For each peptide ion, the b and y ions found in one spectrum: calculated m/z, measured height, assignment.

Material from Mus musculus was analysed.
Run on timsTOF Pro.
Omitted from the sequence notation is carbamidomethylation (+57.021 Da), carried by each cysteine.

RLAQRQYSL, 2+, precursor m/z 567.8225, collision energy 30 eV
-----
341.230; I=85 (b3)
382.197; I=26 (y3)
469.288; I=74 (b4)
510.256; I=45 (y4)
625.389; I=75 (b5)
666.357; I=38 (y5)
794.416; I=7 (y6)
865.453; I=100 (y7)
978.537; I=60 (y8)
-----

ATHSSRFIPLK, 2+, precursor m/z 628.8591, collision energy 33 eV
-----
310.151; I=53 (b3)
357.250; I=60 (y3)
397.183; I=22 (b4)
470.334; I=61 (y4)
484.215; I=38 (b5)
640.316; I=26 (b6)
773.503; I=27 (y6)
787.385; I=24 (b7)
860.535; I=34 (y7)
900.469; I=100 (b8)
947.567; I=35 (y8)
997.521; I=27 (b9)
1084.626; I=29 (y9)
-----

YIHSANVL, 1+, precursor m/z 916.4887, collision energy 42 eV
-----
414.214; I=34 (b3)
501.246; I=20 (b4)
572.283; I=33 (b5)
640.341; I=64 (y6)
686.326; I=35 (b6)
753.425; I=9 (y7)
785.394; I=100 (b7)
-----

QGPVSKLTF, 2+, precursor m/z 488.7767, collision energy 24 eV
-----
380.218; I=19 (y3)
469.241; I=20 (b5)
508.313; I=19 (y4)
595.345; I=100 (y5)
597.336; I=14 (b6)
694.413; I=31 (y6)
710.420; I=19 (b7)
791.466; I=42 (y7)
811.467; I=14 (b8)
848.488; I=33 (y8)
-----

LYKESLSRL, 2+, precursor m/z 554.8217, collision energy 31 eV
-----
375.235; I=9 (y3)
405.250; I=15 (b3)
488.319; I=6 (y4)
534.292; I=21 (b4)
575.351; I=51 (y5)
621.324; I=8 (b5)
704.394; I=100 (y6)
734.408; I=8 (b6)
821.440; I=4 (b7)
832.489; I=67 (y7)
977.541; I=6 (b8)
995.552; I=10 (y8)
-----

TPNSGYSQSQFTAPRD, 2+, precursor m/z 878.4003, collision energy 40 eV
-----
387.199; I=100 (y3)
400.183; I=92 (b4)
457.204; I=48 (b5)
458.236; I=81 (y4)
559.283; I=37 (y5)
620.267; I=26 (b6)
706.352; I=36 (y6)
707.299; I=41 (b7)
834.410; I=26 (y7)
835.358; I=18 (b8)
921.442; I=31 (y8)
-----

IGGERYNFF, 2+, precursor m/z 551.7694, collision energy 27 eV
-----
313.155; I=100 (y2)
513.278; I=44 (b5)
590.261; I=8 (y4)
676.341; I=44 (b6)
790.384; I=58 (b7)
875.405; I=37 (y6)
932.426; I=51 (y7)
937.453; I=22 (b8)
989.448; I=78 (y8)
-----

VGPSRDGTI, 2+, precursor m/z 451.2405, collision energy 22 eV
-----
497.283; I=47 (b5)
561.299; I=47 (y5)
648.331; I=47 (y6)
669.331; I=49 (b7)
745.384; I=80 (y7)
770.379; I=46 (b8)
802.405; I=100 (y8)
-----

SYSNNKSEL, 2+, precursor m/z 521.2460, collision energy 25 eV
-----
452.178; I=22 (b4)
476.271; I=38 (y4)
566.221; I=36 (b5)
590.314; I=38 (y5)
694.315; I=5 (b6)
704.357; I=57 (y6)
781.348; I=41 (b7)
791.389; I=100 (y7)
910.390; I=21 (b8)
-----

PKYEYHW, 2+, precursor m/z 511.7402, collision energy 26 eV
-----
342.156; I=23 (y2)
518.261; I=52 (b4)
634.262; I=77 (y4)
681.324; I=41 (b5)
797.325; I=58 (y5)
818.383; I=8 (b6)
925.420; I=100 (y6)
-----

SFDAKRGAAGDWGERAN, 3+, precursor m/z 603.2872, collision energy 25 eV
-----
350.135; I=58 (b3)
421.172; I=26 (b4)
538.760; I=98 (b11^2+)
546.263; I=65 (y5)
631.799; I=69 (b12^2+)
660.310; I=100 (b13^2+)
694.345; I=53 (y13^2+)
732.342; I=20 (y6)
787.377; I=75 (y15^2+)
838.400; I=26 (b16^2+)
847.369; I=30 (y7)
1076.512; I=34 (b11)
-----